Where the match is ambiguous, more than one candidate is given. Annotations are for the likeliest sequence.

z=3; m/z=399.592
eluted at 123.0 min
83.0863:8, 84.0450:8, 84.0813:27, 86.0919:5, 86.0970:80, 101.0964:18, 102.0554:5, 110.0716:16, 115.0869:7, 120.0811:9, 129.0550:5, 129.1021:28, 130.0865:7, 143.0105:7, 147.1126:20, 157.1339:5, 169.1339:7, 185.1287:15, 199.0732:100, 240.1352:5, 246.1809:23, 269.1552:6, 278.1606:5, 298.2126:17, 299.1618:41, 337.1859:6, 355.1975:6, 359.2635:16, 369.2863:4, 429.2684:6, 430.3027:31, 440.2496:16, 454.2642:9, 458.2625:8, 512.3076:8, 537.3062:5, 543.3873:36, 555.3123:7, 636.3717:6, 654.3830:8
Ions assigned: 84.0450 Imm-E-H2O, 84.0813 Imm-K-NH3, 86.0970 Imm-L/I, 102.0554 a1, 129.1021 y1-H2O, 130.0865 y1-NH3, 147.1126 y1, 157.1339 internal-LA-CO, 185.1287 internal-LA, 240.1352 b2-H2O, 246.1809 y2, 269.1552 b5-H2O(2+), 278.1606 b5(2+), 298.2126 internal-LAL, 359.2635 y3, 430.3027 y4, 440.2496 b4-H2O, 458.2625 b4, 537.3062 b5-H2O, 543.3873 y5, 555.3123 b5, 636.3717 b6-H2O, 654.3830 b6
Sequence: EKLSPVLALVK
Estimated confidence: very strong
Mods: none | Formula: C56H101N13O15 | Cleavages seen: 7 of 10 | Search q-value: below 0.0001

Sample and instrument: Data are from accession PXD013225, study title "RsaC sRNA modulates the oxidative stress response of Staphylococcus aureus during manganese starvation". organism=Staphylococcus aureus. Conditions of this sample: material: cytoplasmic proteins; method: label-free nanoLC-MS/MS. Proteolysis was carried out with trypsin.